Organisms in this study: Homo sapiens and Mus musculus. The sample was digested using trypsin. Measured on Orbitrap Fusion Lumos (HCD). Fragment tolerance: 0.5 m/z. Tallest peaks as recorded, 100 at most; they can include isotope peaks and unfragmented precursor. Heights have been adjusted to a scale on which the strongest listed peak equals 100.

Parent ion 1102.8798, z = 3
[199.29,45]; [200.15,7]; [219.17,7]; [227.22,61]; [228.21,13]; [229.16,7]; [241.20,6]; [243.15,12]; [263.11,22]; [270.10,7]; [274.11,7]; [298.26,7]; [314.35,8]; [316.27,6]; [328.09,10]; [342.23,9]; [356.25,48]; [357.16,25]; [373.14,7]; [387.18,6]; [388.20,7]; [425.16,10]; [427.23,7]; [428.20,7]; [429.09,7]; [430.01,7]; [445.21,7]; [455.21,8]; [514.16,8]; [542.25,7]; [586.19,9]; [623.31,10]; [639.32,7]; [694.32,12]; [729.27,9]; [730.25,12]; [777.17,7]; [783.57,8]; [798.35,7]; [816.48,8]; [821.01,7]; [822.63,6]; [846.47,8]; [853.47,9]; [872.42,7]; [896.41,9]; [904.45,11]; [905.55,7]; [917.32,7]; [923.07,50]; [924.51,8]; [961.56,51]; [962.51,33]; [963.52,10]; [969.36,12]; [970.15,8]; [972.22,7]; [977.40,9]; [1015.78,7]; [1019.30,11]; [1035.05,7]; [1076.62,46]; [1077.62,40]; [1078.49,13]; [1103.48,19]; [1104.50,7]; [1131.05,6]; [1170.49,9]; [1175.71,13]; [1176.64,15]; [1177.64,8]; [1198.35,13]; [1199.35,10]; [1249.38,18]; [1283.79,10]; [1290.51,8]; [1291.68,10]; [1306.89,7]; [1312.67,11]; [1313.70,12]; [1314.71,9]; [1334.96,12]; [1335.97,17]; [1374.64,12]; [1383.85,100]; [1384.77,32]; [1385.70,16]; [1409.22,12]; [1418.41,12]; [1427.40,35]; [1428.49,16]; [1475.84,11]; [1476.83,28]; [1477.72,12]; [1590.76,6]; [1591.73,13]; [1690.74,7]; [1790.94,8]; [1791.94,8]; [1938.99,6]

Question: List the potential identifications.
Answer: LLEVSPGDTGWDVFSLDYHVDGPIATVFTR [99%]

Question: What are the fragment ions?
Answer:
199.29	a2
227.22	b2
356.25	b3
455.21	b4
542.25	b5
623.31	y5
639.32	b6
694.32	y6
896.41	y16++
904.45	y8
905.55	y8 isotope
961.56	y9
962.51	y9 isotope
969.36	y17++ or b10
1019.30	y18++
1076.62	y10
1077.62	y10 isotope
1175.71	y11
1198.35	y21++
1312.67	y12
1334.96	y24++
1475.84	y13
1590.76	y14
1790.94	y16
1791.94	y16 isotope

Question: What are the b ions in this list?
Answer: b2, b3, b4, b5 and b6.

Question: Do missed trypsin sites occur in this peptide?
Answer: No missed sites.